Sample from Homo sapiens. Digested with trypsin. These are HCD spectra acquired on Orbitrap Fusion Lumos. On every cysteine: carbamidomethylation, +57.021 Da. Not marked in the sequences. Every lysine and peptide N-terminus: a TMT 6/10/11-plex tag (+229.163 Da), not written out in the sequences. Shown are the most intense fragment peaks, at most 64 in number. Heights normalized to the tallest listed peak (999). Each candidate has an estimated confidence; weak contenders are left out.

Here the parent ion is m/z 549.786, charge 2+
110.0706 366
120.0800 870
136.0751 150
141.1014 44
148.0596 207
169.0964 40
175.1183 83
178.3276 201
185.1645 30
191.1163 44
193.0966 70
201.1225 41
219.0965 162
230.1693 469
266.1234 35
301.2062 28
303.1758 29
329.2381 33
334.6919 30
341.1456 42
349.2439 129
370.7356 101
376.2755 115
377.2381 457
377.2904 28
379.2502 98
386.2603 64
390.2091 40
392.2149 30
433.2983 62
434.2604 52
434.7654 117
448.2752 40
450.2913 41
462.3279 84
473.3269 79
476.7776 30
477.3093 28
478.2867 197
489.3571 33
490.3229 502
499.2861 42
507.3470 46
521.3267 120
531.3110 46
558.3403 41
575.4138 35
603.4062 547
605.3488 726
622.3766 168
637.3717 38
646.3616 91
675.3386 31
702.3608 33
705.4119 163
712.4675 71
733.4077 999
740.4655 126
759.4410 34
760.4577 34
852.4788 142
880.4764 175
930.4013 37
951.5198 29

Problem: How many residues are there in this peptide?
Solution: The peptide is 7 residues long.

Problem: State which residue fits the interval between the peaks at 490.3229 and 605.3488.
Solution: The peaks are 115.0259 apart, matching aspartate (D) with residue mass 115.0269.

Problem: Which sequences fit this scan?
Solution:
1. FLDQFAE [99%]

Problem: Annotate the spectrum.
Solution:
- imm(F), 120.0800
- y1, 148.0596
- y2, 219.0965
- whole tag, 230.1693
- a1, 349.2439
- b1, 377.2381
- a2, 462.3279
- b2, 490.3229
- b3, 605.3488
- a4, 705.4119
- b4, 733.4077
- a5, 852.4788
- b5, 880.4764
- b6, 951.5198

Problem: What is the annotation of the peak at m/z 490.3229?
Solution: The identity of the m/z 490.3229 peak is b2: the first 2 residues (FL), charge 1+.